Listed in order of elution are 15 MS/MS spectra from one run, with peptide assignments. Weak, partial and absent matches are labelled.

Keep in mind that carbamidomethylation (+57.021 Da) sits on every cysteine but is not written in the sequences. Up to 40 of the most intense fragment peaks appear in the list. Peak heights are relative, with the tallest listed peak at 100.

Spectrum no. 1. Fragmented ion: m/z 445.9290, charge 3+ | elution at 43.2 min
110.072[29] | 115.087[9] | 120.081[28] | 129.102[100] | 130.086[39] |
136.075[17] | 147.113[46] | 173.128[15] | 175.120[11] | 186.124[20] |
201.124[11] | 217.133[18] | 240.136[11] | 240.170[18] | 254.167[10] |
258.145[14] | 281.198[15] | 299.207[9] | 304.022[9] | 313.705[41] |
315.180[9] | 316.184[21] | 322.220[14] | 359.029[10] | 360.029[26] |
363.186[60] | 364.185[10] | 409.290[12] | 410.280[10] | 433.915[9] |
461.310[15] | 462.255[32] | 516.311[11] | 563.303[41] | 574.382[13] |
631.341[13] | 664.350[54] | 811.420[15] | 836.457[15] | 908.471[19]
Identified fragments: 120.081 [F immonium] | 129.102 [y(1)-H2O+] | 130.086 [y(1)-NH3+] | 147.113 [y(1)+] | 173.128 [int TV-CO] | 186.124 [b(2)+] | 201.124 [int TV] | 254.167 [b(5)-NH3++] | 258.145 [y(2)-H2O+] | 299.207 [int GKL] | 363.186 [y(3)+] | 409.290 [b(4)-H2O+] | 410.280 [b(4)-NH3+] | 462.255 [y(4)+] | 563.303 [y(5)+] | 664.350 [y(6)+] | 811.420 [y(7)+] | 908.471 [y(8)+]
First choice: KGKLPFTTVSEK via the M+1 peak
Probability: 0.99

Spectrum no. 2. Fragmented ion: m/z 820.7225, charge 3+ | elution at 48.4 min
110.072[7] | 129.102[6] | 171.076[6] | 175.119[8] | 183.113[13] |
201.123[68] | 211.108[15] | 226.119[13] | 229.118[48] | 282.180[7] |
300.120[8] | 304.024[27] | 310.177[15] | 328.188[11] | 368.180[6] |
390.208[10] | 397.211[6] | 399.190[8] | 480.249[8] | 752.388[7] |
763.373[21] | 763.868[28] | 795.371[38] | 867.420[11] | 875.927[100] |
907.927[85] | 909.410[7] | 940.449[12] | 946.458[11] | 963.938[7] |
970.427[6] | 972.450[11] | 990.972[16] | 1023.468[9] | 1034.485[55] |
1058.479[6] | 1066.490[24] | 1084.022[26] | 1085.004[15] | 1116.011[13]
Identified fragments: 175.119 [y(1)+] | 201.123 [a(2)+] | 211.108 [b(2)-H2O+] | 226.119 [int PQ] | 229.118 [b(2)+] | 310.177 [b(3)-H2O+] | 328.188 [b(3)+] | 390.208 [y(3)+] | 397.211 [b(4)-H2O+] | 763.373 [y(13)-CH4SO++] | 763.868 [y(13)-CH4SO++ 13C] | 795.371 [y(13)++] | 875.927 [y(15)-CH4SO++] | 907.927 [y(15)++] | 940.449 [y(16)-CH4SO++] | 946.458 [y(8)+] | 963.938 [y(16)-NH3++] | 972.450 [y(16)++] | 1034.485 [y(18)-CH4SO++] | 1066.490 [y(18)++]
First choice: EVVSTEPQPQM[Oxidation]RDEQGLEQSR via the M+1 peak
Probability: 0.90

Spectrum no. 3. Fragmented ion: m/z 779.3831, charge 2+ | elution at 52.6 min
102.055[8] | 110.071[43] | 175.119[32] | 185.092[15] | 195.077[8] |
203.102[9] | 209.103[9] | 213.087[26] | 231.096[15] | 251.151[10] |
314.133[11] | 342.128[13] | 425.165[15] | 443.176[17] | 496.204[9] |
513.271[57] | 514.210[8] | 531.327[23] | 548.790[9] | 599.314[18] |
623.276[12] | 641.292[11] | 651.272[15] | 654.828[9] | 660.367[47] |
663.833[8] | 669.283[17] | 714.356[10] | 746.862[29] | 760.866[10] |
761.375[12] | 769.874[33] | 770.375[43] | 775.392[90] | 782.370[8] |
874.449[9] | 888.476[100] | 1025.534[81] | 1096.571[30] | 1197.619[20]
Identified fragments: 102.055 [a(1)+] | 110.071 [H immonium] | 175.119 [y(1)+] | 203.102 [a(2)+] | 209.103 [int AH] | 213.087 [b(2)-H2O+] | 231.096 [b(2)+] | 251.151 [int HL] | 342.128 [b(3)-H2O+] | 443.176 [b(4)-H2O+] | 513.271 [y(9)++] | 514.210 [b(5)-H2O+] | 531.327 [y(5)+] | 548.790 [y(10)++] | 599.314 [y(11)++] | 641.292 [a(6)+] | 651.272 [b(6)-H2O+] | 654.828 [y(12)-H2O++] | 660.367 [y(6)+] | 663.833 [y(12)++] | 669.283 [b(6)+] | 714.356 [y(13)++] | 769.874 [precursor-H2O++] | 770.375 [precursor-H2O++ 13C] | 775.392 [y(7)+] | 782.370 [b(7)+] | 888.476 [y(8)+] | 1025.534 [y(9)+] | 1096.571 [y(10)+] | 1197.619 [y(11)+]
First choice: ETETAHLDESGIVR via the M+1 peak
Probability: 0.99

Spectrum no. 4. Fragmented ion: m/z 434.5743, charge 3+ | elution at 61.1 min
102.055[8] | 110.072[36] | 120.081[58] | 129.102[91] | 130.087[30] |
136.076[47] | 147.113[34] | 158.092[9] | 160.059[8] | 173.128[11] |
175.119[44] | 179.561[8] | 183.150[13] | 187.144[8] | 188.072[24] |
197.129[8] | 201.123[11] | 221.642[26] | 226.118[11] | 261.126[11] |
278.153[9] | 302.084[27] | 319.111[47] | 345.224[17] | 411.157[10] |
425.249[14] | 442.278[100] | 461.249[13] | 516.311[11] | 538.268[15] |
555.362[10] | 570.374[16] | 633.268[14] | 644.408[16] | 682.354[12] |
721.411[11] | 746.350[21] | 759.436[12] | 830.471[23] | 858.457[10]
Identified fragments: 102.055 [E immonium] | 158.092 [y(1)-NH3+] | 175.119 [y(1)+] | 221.642 [y(4)++] | 345.224 [y(3)+] | 425.249 [y(4)-NH3+] | 442.278 [y(4)+] | 555.362 [y(5)+] | 633.268 [b(6)+] | 682.354 [b(7)-CH4SO+] | 746.350 [b(7)+]
First choice: KM[Oxidation]GNEGLIPGLR via the M+1 peak
Probability: 0.90

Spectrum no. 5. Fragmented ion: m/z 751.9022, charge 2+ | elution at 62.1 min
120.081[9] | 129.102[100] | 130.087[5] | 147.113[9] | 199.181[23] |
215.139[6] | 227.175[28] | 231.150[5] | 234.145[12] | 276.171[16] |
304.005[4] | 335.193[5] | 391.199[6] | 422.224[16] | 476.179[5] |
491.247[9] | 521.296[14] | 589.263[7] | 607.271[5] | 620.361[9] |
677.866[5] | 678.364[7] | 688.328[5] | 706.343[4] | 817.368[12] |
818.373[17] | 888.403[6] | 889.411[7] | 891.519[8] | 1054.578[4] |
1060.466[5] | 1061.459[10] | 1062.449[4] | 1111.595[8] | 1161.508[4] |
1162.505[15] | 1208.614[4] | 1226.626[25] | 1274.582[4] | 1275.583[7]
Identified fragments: 120.081 [F immonium] | 129.102 [y(1)-H2O+] | 130.087 [y(1)-NH3+] | 147.113 [y(1)+] | 234.145 [y(2)+] | 276.171 [b(2)+] | 335.193 [y(3)+] | 391.199 [b(3)+] | 422.224 [y(4)+] | 521.296 [y(5)+] | 620.361 [y(6)+] | 677.866 [y(13)++] | 678.364 [y(13)++ 13C] | 891.519 [y(9)+] | 1054.578 [y(10)+] | 1111.595 [y(11)+] | 1208.614 [y(12)-H2O+] | 1226.626 [y(12)+]
First choice: FKN[Deamidated]GYGTIVVSTSK via the M+1 peak
Probability: 0.90

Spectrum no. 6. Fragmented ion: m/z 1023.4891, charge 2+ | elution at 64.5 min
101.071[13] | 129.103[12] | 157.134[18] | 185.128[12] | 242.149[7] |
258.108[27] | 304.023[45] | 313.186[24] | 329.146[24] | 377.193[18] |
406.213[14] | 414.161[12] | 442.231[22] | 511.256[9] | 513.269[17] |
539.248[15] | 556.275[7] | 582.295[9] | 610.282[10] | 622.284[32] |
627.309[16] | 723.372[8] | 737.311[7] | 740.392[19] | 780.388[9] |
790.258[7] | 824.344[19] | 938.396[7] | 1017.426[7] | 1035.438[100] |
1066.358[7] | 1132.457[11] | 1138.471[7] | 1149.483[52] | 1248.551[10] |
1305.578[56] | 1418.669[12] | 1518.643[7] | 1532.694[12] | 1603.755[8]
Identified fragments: 101.071 [Q immonium] | 129.103 [y(1)-H2O+] | 157.134 [a(2)+] | 185.128 [b(2)+] | 242.149 [int IQ] | 258.108 [int QE] | 313.186 [b(3)+] | 329.146 [int QEA] | 406.213 [y(3)+] | 414.161 [int PNSD] | 442.231 [b(4)+] | 513.269 [b(5)+] | 610.282 [b(6)-NH3+] | 622.284 [y(5)+] | 627.309 [b(6)+] | 723.372 [b(7)-NH3+] | 737.311 [y(6)+] | 740.392 [b(7)+] | 780.388 [b(8)-NH3+] | 824.344 [y(7)+] | 938.396 [y(8)+] | 1017.426 [y(9)-H2O+] | 1035.438 [y(9)+] | 1132.457 [y(10)-NH3+] | 1149.483 [y(10)+] | 1248.551 [y(11)+] | 1305.578 [y(12)+] | 1418.669 [y(13)+] | 1532.694 [y(14)+] | 1603.755 [y(15)+]
First choice: AIQEANIGVNPNSDSECVK via the M+1 peak
Probability: 0.99

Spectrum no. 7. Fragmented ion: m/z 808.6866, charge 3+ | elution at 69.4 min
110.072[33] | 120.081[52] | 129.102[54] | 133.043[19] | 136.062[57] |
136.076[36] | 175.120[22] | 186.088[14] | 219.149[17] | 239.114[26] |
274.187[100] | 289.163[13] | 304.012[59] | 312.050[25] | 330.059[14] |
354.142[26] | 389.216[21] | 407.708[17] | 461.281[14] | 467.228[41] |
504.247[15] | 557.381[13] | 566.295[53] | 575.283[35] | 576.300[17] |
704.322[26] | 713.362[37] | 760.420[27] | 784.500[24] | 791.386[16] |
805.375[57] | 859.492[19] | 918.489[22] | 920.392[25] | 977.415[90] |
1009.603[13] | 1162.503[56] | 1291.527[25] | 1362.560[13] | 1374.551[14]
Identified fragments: 110.072 [H immonium] | 120.081 [F immonium] | 133.043 [C(cam) immonium] | 175.120 [y(1)+] | 186.088 [int GQ] | 239.114 [b(2)+] | 274.187 [y(2)+] | 354.142 [b(3)+] | 389.216 [y(3)+] | 407.708 [b(7)++] | 467.228 [b(4)+] | 504.247 [y(4)+] | 566.295 [b(5)+] | 575.283 [y(5)+] | 704.322 [y(6)+] | 713.362 [b(6)+] | 805.375 [y(7)+] | 920.392 [y(8)+] | 977.415 [y(9)+] | 1162.503 [y(11)+] | 1291.527 [y(12)+] | 1362.560 [y(13)+]
First choice: THDLVFTCSAEGQGDTEADDVR via the M+1 peak
Probability: 0.99

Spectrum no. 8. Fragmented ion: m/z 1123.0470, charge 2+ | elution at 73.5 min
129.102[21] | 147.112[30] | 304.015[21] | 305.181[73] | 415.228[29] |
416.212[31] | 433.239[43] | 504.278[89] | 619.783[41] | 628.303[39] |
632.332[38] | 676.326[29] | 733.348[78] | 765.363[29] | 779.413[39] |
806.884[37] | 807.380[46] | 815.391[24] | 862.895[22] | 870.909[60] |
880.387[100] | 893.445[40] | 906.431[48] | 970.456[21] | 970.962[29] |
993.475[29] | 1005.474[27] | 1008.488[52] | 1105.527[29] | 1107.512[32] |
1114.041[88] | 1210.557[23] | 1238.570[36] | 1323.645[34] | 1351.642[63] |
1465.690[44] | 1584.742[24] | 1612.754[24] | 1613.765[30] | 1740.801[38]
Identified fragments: 129.102 [y(1)-H2O+] | 147.112 [y(1)+] | 305.181 [y(3)+] | 415.228 [y(4)-H2O+] | 416.212 [y(4)-NH3+] | 433.239 [y(4)+] | 504.278 [y(5)+] | 619.783 [b(10)++] | 628.303 [b(5)+] | 632.332 [y(6)+] | 676.326 [b(11)++] | 733.348 [b(12)++] | 765.363 [b(6)+] | 779.413 [y(7)+] | 806.884 [b(13)++] | 807.380 [b(13)++ 13C] | 870.909 [b(14)++] | 880.387 [b(7)+] | 893.445 [y(8)+] | 906.431 [b(15)++] | 970.456 [b(16)++] | 970.962 [b(16)++ 13C] | 993.475 [b(8)+] | 1005.474 [b(17)-NH3++] | 1008.488 [y(17)++] | 1107.512 [b(9)+] | 1114.041 [precursor-NH3++] | 1210.557 [a(10)+] | 1238.570 [b(10)+] | 1323.645 [a(11)+] | 1351.642 [b(11)+] | 1465.690 [b(12)+] | 1612.754 [b(13)+] | 1613.765 [b(13)+ 13C] | 1740.801 [b(14)+]
First choice: LDENRHDLNMLNFQAQSAK via the M+1 peak
Probability: 0.99

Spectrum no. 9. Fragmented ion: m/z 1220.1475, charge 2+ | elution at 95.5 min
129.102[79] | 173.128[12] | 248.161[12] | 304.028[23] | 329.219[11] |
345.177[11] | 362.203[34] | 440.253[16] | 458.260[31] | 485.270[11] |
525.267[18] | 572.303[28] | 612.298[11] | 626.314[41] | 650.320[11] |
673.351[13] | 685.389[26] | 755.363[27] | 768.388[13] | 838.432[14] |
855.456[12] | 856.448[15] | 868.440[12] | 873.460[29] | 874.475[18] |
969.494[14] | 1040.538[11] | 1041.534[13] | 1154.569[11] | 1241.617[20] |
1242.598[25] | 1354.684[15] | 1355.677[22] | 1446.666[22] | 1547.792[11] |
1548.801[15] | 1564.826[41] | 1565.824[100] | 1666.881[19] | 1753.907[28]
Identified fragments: 129.102 [y(1)-H2O+] | 173.128 [a(2)+] | 248.161 [y(2)+] | 329.219 [b(3)+] | 345.177 [y(3)-NH3+] | 362.203 [y(3)+] | 440.253 [b(4)-H2O+] | 458.260 [b(4)+] | 485.270 [int LKEN] | 525.267 [y(4)+] | 572.303 [b(5)+] | 612.298 [y(11)-H2O++] | 626.314 [y(5)+] | 685.389 [b(6)+] | 755.363 [y(6)+] | 855.456 [b(8)-H2O+] | 856.448 [b(8)-NH3+] | 868.440 [y(7)+] | 873.460 [b(8)+] | 969.494 [y(8)+] | 1154.569 [y(10)+] | 1354.684 [y(12)+] | 1355.677 [y(12)+ 13C] | 1547.792 [y(14)-NH3+] | 1548.801 [y(14)-NH3+ 13C] | 1564.826 [y(14)+] | 1565.824 [y(14)+ 13C]
First choice: SLKENLSTPILSNATLETYNTK via the M+2 peak
Probability: 0.99

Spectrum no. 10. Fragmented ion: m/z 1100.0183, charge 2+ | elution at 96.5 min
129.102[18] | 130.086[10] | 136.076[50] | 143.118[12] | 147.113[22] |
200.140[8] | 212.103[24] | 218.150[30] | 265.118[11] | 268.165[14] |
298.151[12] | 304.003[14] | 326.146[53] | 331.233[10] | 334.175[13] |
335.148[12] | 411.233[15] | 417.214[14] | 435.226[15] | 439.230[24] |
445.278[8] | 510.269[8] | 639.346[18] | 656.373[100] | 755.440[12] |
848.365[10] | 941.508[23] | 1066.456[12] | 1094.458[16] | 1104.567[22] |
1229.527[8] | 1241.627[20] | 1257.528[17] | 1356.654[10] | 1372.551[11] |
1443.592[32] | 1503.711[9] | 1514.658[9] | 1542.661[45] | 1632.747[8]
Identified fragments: 129.102 [y(1)-H2O+] | 130.086 [y(1)-NH3+] | 136.076 [Y immonium] | 143.118 [a(2)+] | 147.113 [y(1)+] | 200.140 [y(2)-H2O+] | 212.103 [int PN] | 218.150 [y(2)+] | 265.118 [int YT] | 326.146 [int PNN] | 331.233 [y(3)+] | 334.175 [b(3)+] | 417.214 [b(4)-H2O+] | 435.226 [b(4)+] | 439.230 [int PNNI] | 445.278 [y(4)+] | 510.269 [int PNNIA] | 639.346 [y(6)-NH3+] | 656.373 [y(6)+] | 755.440 [y(7)+] | 941.508 [y(9)+] | 1094.458 [b(9)+] | 1104.567 [y(10)+] | 1229.527 [a(10)+] | 1241.627 [y(11)+] | 1257.528 [b(10)+] | 1356.654 [y(12)+] | 1443.592 [b(12)+] | 1503.711 [y(13)+] | 1514.658 [a(13)+] | 1542.661 [b(13)+] | 1632.747 [y(14)+]
First choice: GIYTMEFDHYGEVPNNIAK via the M+1 peak
Probability: 0.99

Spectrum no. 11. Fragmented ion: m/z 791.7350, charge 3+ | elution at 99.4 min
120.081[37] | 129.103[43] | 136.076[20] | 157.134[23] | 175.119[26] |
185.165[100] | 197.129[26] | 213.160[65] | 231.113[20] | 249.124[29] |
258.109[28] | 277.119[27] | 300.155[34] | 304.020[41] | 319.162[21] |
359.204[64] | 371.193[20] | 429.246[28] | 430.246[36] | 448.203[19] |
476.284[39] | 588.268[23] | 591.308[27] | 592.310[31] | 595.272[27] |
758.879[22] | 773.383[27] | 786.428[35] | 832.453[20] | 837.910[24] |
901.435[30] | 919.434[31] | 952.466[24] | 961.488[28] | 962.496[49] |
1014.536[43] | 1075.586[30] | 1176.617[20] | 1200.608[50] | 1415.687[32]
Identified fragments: 175.119 [y(1)+] | 185.165 [a(2)+] | 213.160 [b(2)+] | 258.109 [int ADA] | 300.155 [int LAD] | 359.204 [y(3)+] | 371.193 [int LADA] | 430.246 [y(4)+] | 758.879 [y(13)++] | 786.428 [y(7)+] | 837.910 [y(15)++] | 901.435 [y(8)+] | 1014.536 [y(9)+] | 1200.608 [y(10)+] | 1415.687 [y(12)+]
First choice: VLADALDSATSQWLDNNKAPSR via the M+1 peak
Probability: 0.99

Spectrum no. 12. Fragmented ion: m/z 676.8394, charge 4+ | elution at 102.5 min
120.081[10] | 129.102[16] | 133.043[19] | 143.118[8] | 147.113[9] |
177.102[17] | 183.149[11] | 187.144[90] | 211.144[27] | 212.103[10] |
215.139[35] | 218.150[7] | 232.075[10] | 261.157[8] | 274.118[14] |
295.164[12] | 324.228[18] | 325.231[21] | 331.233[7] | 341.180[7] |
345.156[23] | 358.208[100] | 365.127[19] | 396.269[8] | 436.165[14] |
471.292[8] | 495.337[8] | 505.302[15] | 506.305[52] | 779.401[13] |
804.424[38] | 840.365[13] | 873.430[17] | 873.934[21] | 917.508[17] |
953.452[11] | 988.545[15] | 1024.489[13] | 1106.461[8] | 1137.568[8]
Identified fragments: 129.102 [y(1)-H2O+] | 147.113 [y(1)+] | 187.144 [a(2)+] | 215.139 [b(2)+] | 218.150 [y(2)+] | 331.233 [y(3)+] | 779.401 [y(14)++] | 873.430 [y(16)++] | 873.934 [y(16)++ 13C]
First choice: TLTIEDN[Deamidated]GIGMSESDMKEHLGIIAK via the M+1 peak
Probability: 0.65
Close rivals: TLTIEDNGIGMSESDMKEHLGIIAK via the M+2 peak (0.25)
A deamidated peptide is hard to tell from a heavier isotope of the unmodified one.

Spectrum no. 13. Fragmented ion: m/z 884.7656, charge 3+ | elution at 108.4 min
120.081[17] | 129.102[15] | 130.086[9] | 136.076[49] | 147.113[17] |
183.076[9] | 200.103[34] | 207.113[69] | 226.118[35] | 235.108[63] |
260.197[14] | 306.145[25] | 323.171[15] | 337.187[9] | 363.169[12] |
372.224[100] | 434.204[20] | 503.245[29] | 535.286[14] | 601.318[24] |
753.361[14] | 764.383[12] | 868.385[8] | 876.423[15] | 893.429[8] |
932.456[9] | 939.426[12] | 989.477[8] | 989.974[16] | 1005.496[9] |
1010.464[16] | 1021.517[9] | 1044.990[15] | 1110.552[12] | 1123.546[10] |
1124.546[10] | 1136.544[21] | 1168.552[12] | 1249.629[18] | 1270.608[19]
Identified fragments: 120.081 [F immonium] | 129.102 [y(1)-H2O+] | 130.086 [y(1)-NH3+] | 136.076 [Y immonium] | 147.113 [y(1)+] | 200.103 [int AQ] | 207.113 [a(2)+] | 226.118 [int PQ] | 235.108 [b(2)+] | 306.145 [b(3)+] | 363.169 [int YAQ] | 372.224 [y(3)+] | 434.204 [b(4)+] | 535.286 [y(4)+] | 753.361 [y(6)+] | 868.385 [y(7)+] | 939.426 [y(8)+] | 989.477 [y(18)++] | 989.974 [y(18)++ 13C] | 1010.464 [y(9)+] | 1044.990 [y(19)-NH3++] | 1123.546 [y(10)+] | 1124.546 [y(10)+ 13C] | 1270.608 [y(11)+]
First choice: AYAQIQN[Deamidated]GSPTHLFIAADMSYPQK
Probability: 0.90

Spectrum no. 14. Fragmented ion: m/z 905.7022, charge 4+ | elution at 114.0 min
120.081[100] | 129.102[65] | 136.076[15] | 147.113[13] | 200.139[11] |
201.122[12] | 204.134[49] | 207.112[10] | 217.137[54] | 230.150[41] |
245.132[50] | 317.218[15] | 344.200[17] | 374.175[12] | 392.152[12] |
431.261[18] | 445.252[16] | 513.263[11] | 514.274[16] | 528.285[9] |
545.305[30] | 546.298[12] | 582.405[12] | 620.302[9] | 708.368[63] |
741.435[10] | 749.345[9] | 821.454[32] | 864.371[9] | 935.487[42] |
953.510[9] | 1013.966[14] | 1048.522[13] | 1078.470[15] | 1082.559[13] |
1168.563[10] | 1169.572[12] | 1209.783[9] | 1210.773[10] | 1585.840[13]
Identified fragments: 120.081 [F immonium] | 129.102 [y(1)-H2O+] | 136.076 [Y immonium] | 147.113 [y(1)+] | 200.139 [int KA] | 201.122 [int VT] | 204.134 [y(2)+] | 217.137 [a(2)+] | 230.150 [int TK] | 245.132 [b(2)+] | 317.218 [y(3)+] | 344.200 [b(3)+] | 431.261 [y(4)+] | 445.252 [b(4)+] | 528.285 [y(5)-NH3+] | 545.305 [y(5)+] | 708.368 [y(6)+] | 741.435 [b(7)+] | 821.454 [y(7)+] | 935.487 [y(8)+] | 953.510 [b(9)+] | 1082.559 [y(9)+] | 1585.840 [b(15)+]
First choice: MLVTKPAPDFTAEAIKADGTFEDSFNLYNNIGK via the M+2 peak
Probability: 0.99

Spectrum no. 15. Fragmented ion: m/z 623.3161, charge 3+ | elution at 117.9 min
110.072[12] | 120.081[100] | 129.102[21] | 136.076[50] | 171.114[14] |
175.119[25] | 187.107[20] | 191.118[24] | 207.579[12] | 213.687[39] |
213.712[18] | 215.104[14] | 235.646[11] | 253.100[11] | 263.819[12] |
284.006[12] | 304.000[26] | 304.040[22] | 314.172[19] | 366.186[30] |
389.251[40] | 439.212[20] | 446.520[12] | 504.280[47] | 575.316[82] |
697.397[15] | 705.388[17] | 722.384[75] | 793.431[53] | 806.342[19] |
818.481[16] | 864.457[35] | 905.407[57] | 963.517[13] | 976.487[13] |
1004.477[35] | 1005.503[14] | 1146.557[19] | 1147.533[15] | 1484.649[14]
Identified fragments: 110.072 [H immonium] | 120.081 [F immonium] | 136.076 [Y immonium] | 171.114 [int VA] | 175.119 [y(1)+] | 389.251 [y(3)+] | 504.280 [y(4)+] | 575.316 [y(5)+] | 722.384 [y(6)+] | 793.431 [y(7)+] | 806.342 [b(7)+] | 864.457 [y(8)+] | 905.407 [b(8)+] | 963.517 [y(9)+] | 976.487 [a(9)+] | 1004.477 [b(9)+] | 1146.557 [b(11)+]
First choice: N[Deamidated]GYLYHGVVAAFADTLR
Probability: 0.95

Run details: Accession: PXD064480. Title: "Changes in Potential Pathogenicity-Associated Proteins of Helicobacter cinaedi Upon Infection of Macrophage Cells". Sample origin: Helicobacter cinaedi CCUG 18818 = ATCC BAA-847. Sample conditions: strain: ATCC BAA-847. Digestion protease: trypsin. MS used: Q Exactive HF.